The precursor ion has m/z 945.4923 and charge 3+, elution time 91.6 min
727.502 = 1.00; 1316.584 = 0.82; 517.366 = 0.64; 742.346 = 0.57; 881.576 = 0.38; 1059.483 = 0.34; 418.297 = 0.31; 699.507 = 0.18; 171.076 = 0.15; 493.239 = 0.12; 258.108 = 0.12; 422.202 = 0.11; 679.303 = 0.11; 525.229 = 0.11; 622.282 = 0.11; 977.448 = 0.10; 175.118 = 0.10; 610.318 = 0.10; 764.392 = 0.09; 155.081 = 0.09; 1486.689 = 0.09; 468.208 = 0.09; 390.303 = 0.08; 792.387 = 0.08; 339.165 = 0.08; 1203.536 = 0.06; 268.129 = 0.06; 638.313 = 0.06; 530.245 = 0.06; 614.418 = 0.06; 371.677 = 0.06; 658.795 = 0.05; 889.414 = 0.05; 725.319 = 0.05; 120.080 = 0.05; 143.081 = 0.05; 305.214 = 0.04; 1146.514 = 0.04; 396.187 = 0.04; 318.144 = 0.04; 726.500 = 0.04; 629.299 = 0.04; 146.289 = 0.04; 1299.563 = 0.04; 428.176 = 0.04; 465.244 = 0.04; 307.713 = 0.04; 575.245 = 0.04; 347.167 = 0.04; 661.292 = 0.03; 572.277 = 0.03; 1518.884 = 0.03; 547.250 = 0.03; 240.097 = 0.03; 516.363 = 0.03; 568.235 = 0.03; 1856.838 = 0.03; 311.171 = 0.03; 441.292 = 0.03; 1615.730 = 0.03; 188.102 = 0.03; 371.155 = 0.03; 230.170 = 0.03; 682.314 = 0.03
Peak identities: 175.12 is y(1) +R, 347.17 is y(3) +GD, 572.28 is y(5) +PQ, 629.30 is y(6) +G, 742.35 is y(7) +P[+15.9949], 371.68 is y(7)^2+, 889.41 is y(8) +F, 1059.48 is y(10) +P[+15.9949]G, 530.25 is y(10)^2+, 1146.51 is y(11) +S, 1203.54 is y(12) +G, 1316.58 is y(13) +P[+15.9949], 658.80 is y(13)^2+, 1486.69 is y(15) +GL, 1615.73 is y(16) +E, 1856.84 is y(19) +P[+15.9949]GA, 977.45 is y(20)^2+ +P, 418.30 is b(1) +[+304.2071]-I, 517.37 is b(2) +V, 614.42 is b(3) +P, 727.50 is b(4) +L, 881.58 is b(6) +PG, 1518.88 is b(13), 725.32 is y(7)-NH3, 1299.56 is y(13)-NH3, 390.30 is a(1), 699.51 is a(4), 143.08 is internal P[+15.9949]G-CO, 155.08 is internal PG, 171.08 is internal P[+15.9949]G, 240.10 is internal GAE-H2O, 258.11 is internal GAE, 268.13 is internal GPP[+15.9949], 318.14 is internal P[+15.9949]GF, 339.17 is internal PP[+15.9949]GA, 371.16 is internal P[+15.9949]GAE, 396.19 is internal P[+15.9949]GPQ, 422.20 is internal PGPP[+15.9949]G, 428.18 is internal P[+15.9949]GAEG, 468.21 is internal PP[+15.9949]GAE, 493.24 is internal PGPP[+15.9949]GA, 525.23 is internal PP[+15.9949]GAEG, 568.24 is internal P[+15.9949]GPQGD, 575.25 is internal P[+15.9949]GSP[+15.9949]GF, 120.08 is Imm-F, 305.21 is intact tag
Putative peptide: [+304.2071]-IVPLPGPP[+15.9949]GAEGLP[+15.9949]GSP[+15.9949]GFP[+15.9949]GPQGDR
Estimated confidence: 0.70
Close rivals: none in contention

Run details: The sample comes from Homo sapiens. Enzyme: trypsin. Acquired on Orbitrap Exploris 480 with HCD.